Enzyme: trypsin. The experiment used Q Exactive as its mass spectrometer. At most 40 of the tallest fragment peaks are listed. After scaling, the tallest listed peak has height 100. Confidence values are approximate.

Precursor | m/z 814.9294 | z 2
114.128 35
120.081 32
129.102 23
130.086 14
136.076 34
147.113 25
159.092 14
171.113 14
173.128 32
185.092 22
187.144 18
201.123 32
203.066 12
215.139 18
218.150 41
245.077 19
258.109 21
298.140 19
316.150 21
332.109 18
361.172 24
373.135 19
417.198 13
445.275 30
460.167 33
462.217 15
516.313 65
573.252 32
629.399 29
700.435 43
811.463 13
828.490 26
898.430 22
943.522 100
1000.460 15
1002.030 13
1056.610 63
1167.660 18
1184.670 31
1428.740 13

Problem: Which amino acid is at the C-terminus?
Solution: K = lysine.

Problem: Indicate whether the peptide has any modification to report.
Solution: None.

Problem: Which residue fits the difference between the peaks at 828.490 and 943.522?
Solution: Gap of 115.032 observed, consistent with residue mass 115.027 for aspartate (D).

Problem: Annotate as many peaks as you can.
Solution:
y1 +K 147.113
y2 +A 218.150
y4 +NI 445.275
y5 +A 516.313
y6 +I 629.399
y7 +A 700.435
y8 +Q 828.490
y9 +D 943.522
y10 +L 1056.610
y11 +Q 1184.670
y13 +DE 1428.740
b2 +IS 201.123
b3 +D 316.150
b5 +EQ 573.252
b9 1000.460
y1-H2O 129.102
y1-NH3 130.086
y8-NH3 811.463
b3-H2O 298.140
a2 173.128
internal SD 203.066
internal DE 245.077
internal EQ 258.109
internal SDE 332.109
internal DEQ 373.135
internal SDEQ 460.167

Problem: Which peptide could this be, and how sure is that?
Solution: ISDEQLDQAIANIAK (confident)